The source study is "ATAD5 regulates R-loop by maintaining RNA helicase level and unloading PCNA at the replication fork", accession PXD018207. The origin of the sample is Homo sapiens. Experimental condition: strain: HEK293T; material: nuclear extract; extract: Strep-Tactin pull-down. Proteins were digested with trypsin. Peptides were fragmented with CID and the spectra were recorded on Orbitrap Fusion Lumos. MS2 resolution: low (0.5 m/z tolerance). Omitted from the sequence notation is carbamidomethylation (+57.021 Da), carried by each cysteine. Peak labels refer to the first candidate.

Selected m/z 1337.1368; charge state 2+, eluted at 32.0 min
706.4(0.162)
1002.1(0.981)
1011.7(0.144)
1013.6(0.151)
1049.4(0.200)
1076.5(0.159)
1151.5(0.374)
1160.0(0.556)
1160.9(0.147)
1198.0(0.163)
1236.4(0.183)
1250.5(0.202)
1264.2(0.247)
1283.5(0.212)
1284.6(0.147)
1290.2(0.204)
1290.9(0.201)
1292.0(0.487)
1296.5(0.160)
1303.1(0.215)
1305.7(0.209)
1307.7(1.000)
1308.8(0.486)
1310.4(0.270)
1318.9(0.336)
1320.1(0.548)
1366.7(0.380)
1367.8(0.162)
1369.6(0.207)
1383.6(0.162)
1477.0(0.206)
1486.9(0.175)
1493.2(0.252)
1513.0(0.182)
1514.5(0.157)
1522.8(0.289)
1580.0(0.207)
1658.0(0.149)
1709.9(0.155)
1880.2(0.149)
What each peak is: y18^2 (1002.1), y10-H2O (1076.5), y11 (1151.5), y12 (1250.5), y13 (1307.7), y13 isotope (1308.8), b11 (1366.7), b11 isotope (1367.8), b13 (1522.8), y16 (1709.9)
Top candidate: LLEGEEHRLCEGVGSVNVCVSSSR - fairly confident
Mass error: -2.1 ppm | Explained intensity: 38% | Measured neutral mass: 2672.259 Da